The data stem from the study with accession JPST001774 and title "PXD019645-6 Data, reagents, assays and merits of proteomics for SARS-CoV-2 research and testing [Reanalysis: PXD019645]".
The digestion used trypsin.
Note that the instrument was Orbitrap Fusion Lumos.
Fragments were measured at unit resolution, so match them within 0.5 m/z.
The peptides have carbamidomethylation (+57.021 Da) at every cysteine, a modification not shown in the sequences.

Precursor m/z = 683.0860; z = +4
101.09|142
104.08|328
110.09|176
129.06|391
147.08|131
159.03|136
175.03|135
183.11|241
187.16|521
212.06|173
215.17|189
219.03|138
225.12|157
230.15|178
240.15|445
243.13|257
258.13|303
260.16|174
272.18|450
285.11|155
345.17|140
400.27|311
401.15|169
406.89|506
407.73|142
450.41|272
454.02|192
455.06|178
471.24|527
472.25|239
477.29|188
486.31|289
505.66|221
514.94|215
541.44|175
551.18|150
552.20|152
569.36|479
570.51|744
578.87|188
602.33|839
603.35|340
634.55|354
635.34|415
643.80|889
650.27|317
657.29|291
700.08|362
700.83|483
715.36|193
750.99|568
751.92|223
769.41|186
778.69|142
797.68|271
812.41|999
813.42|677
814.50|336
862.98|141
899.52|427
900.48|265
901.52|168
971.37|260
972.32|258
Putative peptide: SGISHSVTSDMQTIEQESPIMAKPR [near certain]
Molecular formula: C113H189N33O41S2 | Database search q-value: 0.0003 | Precursor neutral mass: 2728.315 Da | Residues the ladder does not order: S1-I3, H5-S6, V7-T8, S9-D10, M11-T13, I14-E15
Annotation:
imm M: 104.08
imm H: 110.09
y1: 175.03
a3: 230.15
b3-H2O: 240.15
b3: 258.13
y2: 272.18
b6 2+: 285.11
b4: 345.17
y3: 400.27
y7 2+: 406.89
y8 2+: 450.41
y4: 471.24
b10 2+: 486.31
y9 2+: 514.94
b11 2+ or b6-NH3: 552.20
b6: 569.36
y10 2+: 578.87
y5: 602.33
y5 isotope: 603.35
b13-H2O 2+: 657.29
y12 2+: 700.08
y6: 715.36
b8: 769.41
y7: 812.41
y7 isotope: 813.42
y8: 899.52
y8 isotope: 900.48
b10: 971.37